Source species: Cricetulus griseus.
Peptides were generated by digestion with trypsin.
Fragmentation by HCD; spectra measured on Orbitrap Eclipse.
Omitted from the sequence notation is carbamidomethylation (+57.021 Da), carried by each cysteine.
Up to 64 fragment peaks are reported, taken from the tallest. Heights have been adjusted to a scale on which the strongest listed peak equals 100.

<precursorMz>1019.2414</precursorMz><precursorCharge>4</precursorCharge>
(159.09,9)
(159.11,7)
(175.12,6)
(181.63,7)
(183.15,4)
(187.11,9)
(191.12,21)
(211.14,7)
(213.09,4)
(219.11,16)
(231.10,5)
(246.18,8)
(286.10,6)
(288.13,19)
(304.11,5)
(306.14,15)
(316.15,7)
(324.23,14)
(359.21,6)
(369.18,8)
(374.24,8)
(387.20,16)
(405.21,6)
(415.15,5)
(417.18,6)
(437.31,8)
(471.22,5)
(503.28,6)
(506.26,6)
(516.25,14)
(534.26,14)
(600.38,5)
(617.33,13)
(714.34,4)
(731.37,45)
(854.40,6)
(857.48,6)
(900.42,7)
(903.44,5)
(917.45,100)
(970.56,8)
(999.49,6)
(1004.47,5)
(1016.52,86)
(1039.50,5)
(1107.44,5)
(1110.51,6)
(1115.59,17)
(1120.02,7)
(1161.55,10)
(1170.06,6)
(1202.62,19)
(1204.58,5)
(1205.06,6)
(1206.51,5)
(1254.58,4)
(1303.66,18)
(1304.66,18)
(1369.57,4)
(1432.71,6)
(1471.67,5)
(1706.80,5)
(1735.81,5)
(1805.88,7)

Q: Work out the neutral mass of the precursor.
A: A neutral mass of 4072.936 Da follows from (m/z − 1.00728) × 4.

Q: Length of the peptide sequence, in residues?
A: 36 residues long.

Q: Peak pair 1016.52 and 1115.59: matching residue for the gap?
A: The residue mass of valine (V) is 99.07, which matches the gap of 99.07.

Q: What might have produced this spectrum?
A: AFSVEPLLIYPTHYTGDDGYVSDTETSVVWNNEQVK - 99%

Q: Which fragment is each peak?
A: 246.18: y2 +VK, 374.24: y3 +Q, 503.28: y4 +E, 617.33: y5 +N, 731.37: y6 +N, 917.45: y7 +W, 1016.52: y8 +V, 1115.59: y9 +V, 1202.62: y10 +S, 1303.66: y11 +T, 1432.71: y12 +E, 1735.81: y15 +SDT, 219.11: b2 +AF, 306.14: b3 +S, 405.21: b4 +V, 534.26: b5 +E, 857.48: b8 +PLL, 970.56: b9 +I, 1170.06: b21²⁺, 714.34: y6-NH3, 900.42: y7-NH3, 288.13: b3-H2O, 387.20: b4-H2O, 516.25: b5-H2O, 1204.58: b22-H2O²⁺, 191.12: a2, 506.26: a5, 159.11: int(SV-CO), 183.15: int(PL-CO), 187.11: int(SV), 211.14: int(PL), 213.09: int(TE-H2O), 231.10: int(TE), 286.10: int(SDT-H2O), 304.11: int(SDT), 316.15: int(SVE), 324.23: int(PLL), 437.31: int(PLLI), 471.22: int(NEQV), 600.38: int(PLLIY), 159.09: immonium W, 1304.66: y11 13C

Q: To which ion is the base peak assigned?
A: m/z 917.45 = y7; the last 7 residues (WNNEQVK), charge 1+.

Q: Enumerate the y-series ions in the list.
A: y2, y3, y4, y5, y6, y7, y8, y9, y10, y11, y12 and y15.

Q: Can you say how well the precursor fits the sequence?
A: The mass error is +3.6 ppm, as the calculated m/z is 1019.2377.

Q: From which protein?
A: Procollagen galactosyltransferase 1 (H671_1g2646, A0A061IMD6), residues 1025 to 1060 (not unique: other genes encoding it, 3).